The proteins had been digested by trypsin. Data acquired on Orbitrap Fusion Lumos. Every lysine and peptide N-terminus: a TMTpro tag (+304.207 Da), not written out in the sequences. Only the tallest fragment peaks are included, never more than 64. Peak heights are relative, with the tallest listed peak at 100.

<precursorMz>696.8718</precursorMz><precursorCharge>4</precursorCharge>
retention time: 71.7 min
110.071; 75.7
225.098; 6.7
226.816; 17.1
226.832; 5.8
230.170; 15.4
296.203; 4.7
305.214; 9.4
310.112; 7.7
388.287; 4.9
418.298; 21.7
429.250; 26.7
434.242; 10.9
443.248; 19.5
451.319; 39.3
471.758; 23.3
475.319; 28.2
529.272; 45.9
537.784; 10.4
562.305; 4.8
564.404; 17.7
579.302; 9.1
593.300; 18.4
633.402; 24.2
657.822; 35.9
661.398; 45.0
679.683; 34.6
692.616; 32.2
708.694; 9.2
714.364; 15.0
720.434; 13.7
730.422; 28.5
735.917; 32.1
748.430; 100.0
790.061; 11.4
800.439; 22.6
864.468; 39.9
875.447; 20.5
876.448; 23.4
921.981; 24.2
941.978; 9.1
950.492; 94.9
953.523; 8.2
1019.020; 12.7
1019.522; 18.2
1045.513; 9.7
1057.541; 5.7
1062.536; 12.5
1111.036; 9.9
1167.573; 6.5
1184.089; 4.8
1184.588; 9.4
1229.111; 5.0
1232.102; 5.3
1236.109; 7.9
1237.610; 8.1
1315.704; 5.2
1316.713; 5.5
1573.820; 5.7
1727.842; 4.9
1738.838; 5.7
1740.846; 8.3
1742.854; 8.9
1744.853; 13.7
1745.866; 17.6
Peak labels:
mz,ion
110.071,imm H
225.098,int SH
305.214,cleaved tag
310.112,int HGD
418.298,b1
434.242,b5-H2O++
443.248,b5++
451.319,y1
471.758,b6++
475.319,b2
529.272,b7++
564.404,y2
593.300,b8++
633.402,a3
657.822,b9++
661.398,b3
679.683,y14+++
692.616,precursor-NH3++++
708.694,y15+++
714.364,b10++
720.434,a4
730.422,b4-H2O
735.917,y9++
748.430,b4
800.439,y10++
864.468,y11++
921.981,y12++
941.978,y13-NH3++
950.492,y13++
953.523,y5
1019.020,y14++
1019.522,y14++ M+1
1045.513,b15++
1057.541,b7
1062.536,y15++
1111.036,b16++
1167.573,b17++
1184.089,y17++
1184.588,y17++ M+1
Hits: {"LGWSHGDQEIFTREEMIK": 0.99}
Mods: only the fixed ones | Chemical formula: C112[13C]14H196N28[15N]4O36S | Calculated monoisotopic mass: 2783.4562 Da | Precursor mass error: +0.7 ppm | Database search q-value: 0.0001 | Stretches of unproven order: F11-R13